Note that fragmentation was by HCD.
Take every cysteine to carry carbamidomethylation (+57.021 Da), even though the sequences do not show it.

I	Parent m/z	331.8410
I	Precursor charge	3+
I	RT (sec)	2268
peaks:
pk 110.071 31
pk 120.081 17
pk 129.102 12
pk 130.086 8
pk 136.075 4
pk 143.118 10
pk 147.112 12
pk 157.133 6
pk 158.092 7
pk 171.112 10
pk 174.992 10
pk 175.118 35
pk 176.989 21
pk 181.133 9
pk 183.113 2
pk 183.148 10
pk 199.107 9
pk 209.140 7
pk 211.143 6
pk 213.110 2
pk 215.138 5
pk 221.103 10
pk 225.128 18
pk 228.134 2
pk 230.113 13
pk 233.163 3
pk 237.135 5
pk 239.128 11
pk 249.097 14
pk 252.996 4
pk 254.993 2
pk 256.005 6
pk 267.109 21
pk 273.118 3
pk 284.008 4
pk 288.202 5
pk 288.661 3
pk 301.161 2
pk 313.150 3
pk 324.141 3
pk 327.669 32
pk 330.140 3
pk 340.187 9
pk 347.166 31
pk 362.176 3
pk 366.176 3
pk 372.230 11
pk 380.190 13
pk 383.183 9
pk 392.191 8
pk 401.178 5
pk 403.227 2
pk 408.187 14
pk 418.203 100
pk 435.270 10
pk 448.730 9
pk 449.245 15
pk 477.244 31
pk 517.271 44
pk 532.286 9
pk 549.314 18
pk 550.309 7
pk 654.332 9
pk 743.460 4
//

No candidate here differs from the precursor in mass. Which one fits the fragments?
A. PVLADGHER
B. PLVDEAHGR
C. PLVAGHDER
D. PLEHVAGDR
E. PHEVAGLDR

It is D, PLEHVAGDR.

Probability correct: 99%
Peak annotations: y1 = 175.12; y3 = 347.17; y4 = 418.20; y5 = 517.27; y6 = 654.33; y6++ = 327.67; y7++ = 392.19; y8++ = 448.73; b2 = 211.14; b3 = 340.19; b4 = 477.24; b4++ = 239.13; b5++ = 288.66; y1-NH3 = 158.09; y2-NH3 = 273.12; y3-NH3 = 330.14; y4-NH3 = 401.18; y7-H2O++ = 383.18; a2 = 183.15; internal-VA-CO = 143.12; internal-VA = 171.11; internal-HV-CO = 209.14; internal-VAG = 228.13; internal-HV = 237.14; internal-EH-H2O = 249.10; internal-EH = 267.11; internal-EHV = 366.18; internal-LEH = 380.19; Imm-H = 110.07